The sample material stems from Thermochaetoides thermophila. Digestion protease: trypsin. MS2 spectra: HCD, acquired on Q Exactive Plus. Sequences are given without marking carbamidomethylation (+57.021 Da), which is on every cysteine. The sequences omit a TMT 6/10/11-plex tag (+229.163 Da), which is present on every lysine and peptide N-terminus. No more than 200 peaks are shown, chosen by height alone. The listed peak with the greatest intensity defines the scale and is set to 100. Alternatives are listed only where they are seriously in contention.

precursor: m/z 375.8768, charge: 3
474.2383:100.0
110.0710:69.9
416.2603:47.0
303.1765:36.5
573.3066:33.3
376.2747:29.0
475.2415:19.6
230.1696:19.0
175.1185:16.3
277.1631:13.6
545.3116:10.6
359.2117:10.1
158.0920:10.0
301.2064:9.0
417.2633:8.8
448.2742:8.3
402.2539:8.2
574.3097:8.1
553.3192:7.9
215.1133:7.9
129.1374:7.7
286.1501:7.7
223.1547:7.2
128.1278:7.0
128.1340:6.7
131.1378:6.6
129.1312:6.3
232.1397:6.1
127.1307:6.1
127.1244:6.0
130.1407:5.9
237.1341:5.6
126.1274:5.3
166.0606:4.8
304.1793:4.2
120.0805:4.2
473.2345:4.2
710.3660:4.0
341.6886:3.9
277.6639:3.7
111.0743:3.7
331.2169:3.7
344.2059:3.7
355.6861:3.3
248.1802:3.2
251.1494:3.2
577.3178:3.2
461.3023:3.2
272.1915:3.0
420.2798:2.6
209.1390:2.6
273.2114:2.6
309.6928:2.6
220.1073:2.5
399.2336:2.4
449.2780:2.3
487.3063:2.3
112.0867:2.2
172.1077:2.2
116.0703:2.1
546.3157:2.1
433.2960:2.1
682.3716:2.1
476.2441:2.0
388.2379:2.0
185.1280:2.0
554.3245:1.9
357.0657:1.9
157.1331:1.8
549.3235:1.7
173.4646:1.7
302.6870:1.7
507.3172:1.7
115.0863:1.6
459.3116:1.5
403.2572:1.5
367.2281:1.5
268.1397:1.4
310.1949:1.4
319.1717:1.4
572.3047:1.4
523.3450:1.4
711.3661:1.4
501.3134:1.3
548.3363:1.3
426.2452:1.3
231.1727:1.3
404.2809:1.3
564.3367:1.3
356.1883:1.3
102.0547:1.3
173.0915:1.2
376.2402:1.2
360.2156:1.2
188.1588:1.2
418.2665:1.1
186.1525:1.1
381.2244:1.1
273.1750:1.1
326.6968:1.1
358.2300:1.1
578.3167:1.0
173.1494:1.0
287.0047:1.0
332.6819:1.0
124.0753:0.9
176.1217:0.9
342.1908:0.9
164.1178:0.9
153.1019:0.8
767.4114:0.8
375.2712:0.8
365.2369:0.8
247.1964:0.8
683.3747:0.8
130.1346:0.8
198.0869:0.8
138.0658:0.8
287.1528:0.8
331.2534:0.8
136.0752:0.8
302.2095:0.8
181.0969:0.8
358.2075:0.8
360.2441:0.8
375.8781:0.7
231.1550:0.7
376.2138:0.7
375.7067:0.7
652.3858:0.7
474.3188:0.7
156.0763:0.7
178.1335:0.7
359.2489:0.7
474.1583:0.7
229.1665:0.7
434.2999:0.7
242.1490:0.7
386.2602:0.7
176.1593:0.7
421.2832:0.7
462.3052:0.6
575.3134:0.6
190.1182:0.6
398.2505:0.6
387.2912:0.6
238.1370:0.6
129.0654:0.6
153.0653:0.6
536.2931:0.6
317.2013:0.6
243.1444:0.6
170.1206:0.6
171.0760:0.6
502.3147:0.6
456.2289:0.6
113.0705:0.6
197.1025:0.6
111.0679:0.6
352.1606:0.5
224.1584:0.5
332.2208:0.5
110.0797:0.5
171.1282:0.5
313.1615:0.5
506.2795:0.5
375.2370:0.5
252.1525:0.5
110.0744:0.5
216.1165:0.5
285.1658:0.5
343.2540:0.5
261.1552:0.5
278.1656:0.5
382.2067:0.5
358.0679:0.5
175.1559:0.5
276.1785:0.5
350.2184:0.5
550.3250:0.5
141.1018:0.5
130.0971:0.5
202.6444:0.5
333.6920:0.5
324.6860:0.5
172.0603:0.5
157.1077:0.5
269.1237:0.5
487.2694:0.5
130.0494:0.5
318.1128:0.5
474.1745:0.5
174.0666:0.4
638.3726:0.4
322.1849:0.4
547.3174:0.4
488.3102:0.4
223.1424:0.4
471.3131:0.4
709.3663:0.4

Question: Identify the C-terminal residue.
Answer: Arginine (R).

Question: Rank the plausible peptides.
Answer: EDVHIAGR 0.99

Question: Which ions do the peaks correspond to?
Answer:
175.1185	y1
232.1397	y2
303.1765	y3
416.2603	y4
553.3192	y5
277.1631	y5++
652.3858	y6
326.6968	y6++
767.4114	y7
359.2117	b1
474.2383	b2
573.3066	b3
710.3660	b4
355.6861	b4++
157.1077	y1-H2O
158.0920	y1-NH3
215.1133	y2-NH3
285.1658	y3-H2O
286.1501	y3-NH3
398.2505	y4-H2O
399.2336	y4-NH3
536.2931	y5-NH3
456.2289	b2-H2O
331.2169	a1
545.3116	a3
682.3716	a4
375.8781	p+++
129.0654	int(AG)
157.1331	int(IA-CO)
185.1280	int(IA)
209.1390	int(VH-CO)
223.1547	int(HI-CO)
237.1341	int(VH)
242.1490	int(IAG)
251.1494	int(HI)
322.1849	int(HIA)
350.2184	int(VHI)
352.1606	int(DVH)
102.0547	immonium E
110.0710	immonium H
112.0867	immonium R-NH3
230.1696	intact tag
126.1274	reporter ion
127.1244	reporter ion
127.1307	reporter ion
128.1278	reporter ion
128.1340	reporter ion
129.1312	reporter ion
129.1374	reporter ion
130.1346	reporter ion
130.1407	reporter ion
131.1378	reporter ion
176.1217	y1 iso1
216.1165	y2-NH3 iso1
224.1584	int(HI-CO) iso1
231.1727	intact tag iso1
238.1370	int(VH) iso1
252.1525	int(HI) iso1
277.6639	y5++ iso1
278.1656	y5++ iso2
287.1528	y3-NH3 iso1
304.1793	y3 iso1
332.2208	a1 iso1
356.1883	b4++ iso1
360.2156	b1 iso1
376.2138	p+++ iso1
417.2633	y4 iso1
418.2665	y4 iso2
475.2415	b2 iso1
476.2441	b2 iso2
546.3157	a3 iso1
547.3174	a3 iso2
554.3245	y5 iso1
574.3097	b3 iso1
575.3134	b3 iso2
683.3747	a4 iso1
711.3661	b4 iso1

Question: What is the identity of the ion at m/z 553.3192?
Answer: The signal at m/z 553.3192 is annotated y5: the last 5 residues (HIAGR), charge 1+.

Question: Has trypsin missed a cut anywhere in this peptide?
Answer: Zero.

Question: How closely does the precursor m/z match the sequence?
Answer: Expected m/z 375.8786; deviation -4.9 ppm.